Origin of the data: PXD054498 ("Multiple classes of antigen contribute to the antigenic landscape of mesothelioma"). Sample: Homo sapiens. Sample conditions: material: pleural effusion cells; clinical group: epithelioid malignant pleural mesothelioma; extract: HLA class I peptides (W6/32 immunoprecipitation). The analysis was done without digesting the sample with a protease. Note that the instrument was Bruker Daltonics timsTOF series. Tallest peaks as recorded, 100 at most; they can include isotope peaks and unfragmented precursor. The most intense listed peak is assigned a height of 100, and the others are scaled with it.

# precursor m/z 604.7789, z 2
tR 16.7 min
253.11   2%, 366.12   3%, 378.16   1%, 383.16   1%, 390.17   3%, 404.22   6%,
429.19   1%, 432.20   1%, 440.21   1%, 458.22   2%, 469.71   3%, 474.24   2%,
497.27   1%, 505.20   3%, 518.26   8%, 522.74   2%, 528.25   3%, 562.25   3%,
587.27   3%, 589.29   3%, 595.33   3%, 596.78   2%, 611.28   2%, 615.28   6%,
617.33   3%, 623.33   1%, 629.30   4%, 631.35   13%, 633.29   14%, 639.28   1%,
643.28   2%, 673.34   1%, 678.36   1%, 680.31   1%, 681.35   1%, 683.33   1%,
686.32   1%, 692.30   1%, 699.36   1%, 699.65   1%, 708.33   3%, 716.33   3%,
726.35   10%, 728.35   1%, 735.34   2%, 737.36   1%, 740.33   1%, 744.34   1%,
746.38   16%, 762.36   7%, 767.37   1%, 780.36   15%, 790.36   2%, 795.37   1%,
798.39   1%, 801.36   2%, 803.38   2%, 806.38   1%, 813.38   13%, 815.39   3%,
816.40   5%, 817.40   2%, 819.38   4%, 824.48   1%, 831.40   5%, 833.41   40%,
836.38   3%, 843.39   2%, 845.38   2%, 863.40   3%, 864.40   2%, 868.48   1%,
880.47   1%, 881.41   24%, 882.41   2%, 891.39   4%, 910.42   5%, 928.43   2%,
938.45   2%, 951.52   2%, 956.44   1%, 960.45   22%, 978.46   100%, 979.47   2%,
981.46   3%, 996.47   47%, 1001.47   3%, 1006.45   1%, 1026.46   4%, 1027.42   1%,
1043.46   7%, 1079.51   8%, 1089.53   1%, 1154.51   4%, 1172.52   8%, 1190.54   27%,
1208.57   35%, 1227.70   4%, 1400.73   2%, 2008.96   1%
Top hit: ETPTFKDHSF (confident, 99%)
Modified residues: none | Calculated monoisotopic mass: 1207.5510 Da | Intensity explained: 42% | Bonds covered: 9 of 9 | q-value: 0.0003 | Protein match: Rho family-interacting cell polarization regulator 2 (RIPOR2, Q9Y4F9) | Measured neutral mass: 1207.543 Da | Stretches of unproven order: none
Peak assignments: 978.46 y8, 881.41 y7, 960.45 y8-H2O, 780.36 y6, 633.29 y5, 726.35 int PTFKDH, 1079.51 y9, 1043.46 b9, 762.36 y6-H2O, 615.28 y5-H2O, 1026.46 b9-NH3, 819.38 b7, 863.40 y7-H2O, 390.17 y3, 505.20 y4, 589.29 int PTFKD, 528.25 int FKDH, 469.71 b8-H2O++, 979.47 y8 13C, 801.36 b7-H2O, 882.41 y7 13C, 928.43 a8, 864.40 y7-H2O 13C, 956.44 b8, 432.20 y7-H2O++, 429.19 b4